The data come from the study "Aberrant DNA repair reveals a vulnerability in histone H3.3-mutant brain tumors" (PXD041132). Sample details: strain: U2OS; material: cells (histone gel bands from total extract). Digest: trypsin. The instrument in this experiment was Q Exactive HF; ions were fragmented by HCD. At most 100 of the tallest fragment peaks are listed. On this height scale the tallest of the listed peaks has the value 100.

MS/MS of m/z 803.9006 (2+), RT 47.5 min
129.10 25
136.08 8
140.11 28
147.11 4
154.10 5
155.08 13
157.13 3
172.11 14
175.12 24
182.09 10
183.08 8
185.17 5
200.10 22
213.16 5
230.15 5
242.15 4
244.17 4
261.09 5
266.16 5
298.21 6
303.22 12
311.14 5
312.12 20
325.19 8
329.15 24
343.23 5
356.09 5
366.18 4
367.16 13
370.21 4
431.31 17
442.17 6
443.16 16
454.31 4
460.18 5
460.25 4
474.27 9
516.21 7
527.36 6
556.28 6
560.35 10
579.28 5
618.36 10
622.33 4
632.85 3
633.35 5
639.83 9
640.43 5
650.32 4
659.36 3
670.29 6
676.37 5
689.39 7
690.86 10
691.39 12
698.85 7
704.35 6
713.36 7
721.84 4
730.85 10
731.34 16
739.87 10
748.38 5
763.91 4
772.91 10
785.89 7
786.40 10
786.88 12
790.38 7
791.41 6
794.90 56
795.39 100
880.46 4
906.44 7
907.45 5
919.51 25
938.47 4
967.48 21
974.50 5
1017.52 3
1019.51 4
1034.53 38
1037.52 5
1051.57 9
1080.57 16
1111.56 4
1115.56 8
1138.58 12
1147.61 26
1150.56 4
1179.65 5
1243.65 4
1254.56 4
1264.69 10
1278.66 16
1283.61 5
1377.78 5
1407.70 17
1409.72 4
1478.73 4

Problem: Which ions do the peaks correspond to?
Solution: 129.10 (y(1)-H2O); 147.11 (y(1)); 172.11 (a(2)); 182.09 (b(2)-H2O); 183.08 (b(2)-NH3); 200.10 (b(2)); 261.09 (internal EM); 303.22 (y(2)); 311.14 (b(3)-H2O); 312.12 (b(3)-NH3); 329.15 (b(3)); 431.31 (y(3)); 442.17 (b(4)-H2O); 443.16 (b(4)-NH3); 460.18 (b(4)); 460.25 (y(7)^2+); 560.35 (y(4)); 639.83 (y(10)^2+); 670.29 (b(6)-H2O); 691.39 (y(5)); 704.35 (y(11)^2+); 721.84 (b(12)-H2O^2+); 730.85 (b(12)^2+); 739.87 (y(12)^2+); 794.90 (precursor-H2O^2+); 795.39 (precursor-NH3^2+); 919.51 (y(7)); 1017.52 (y(8)-NH3); 1034.53 (y(8)); 1147.61 (y(9)); 1278.66 (y(10)); 1407.70 (y(11)); 1478.73 (y(12))

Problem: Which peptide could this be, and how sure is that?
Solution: QAEMLDDLMEKRK
Confidence: 99%

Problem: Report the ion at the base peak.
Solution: m/z 795.39 corresponds to precursor-NH3^2+, i.e. the whole peptide after loss of ammonia.

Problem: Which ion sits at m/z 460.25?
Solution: The ion y(7)^2+ gives the peak at m/z 460.25; it corresponds to the last 7 residues (DLMEKRK), charge 2+.

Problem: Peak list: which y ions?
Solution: y1, y2, y3, y4, y5, y7, y8, y9, y10, y11 and y12.

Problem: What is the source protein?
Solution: Adenylate kinase 2, mitochondrial (AK2, P54819), residues 107 to 119.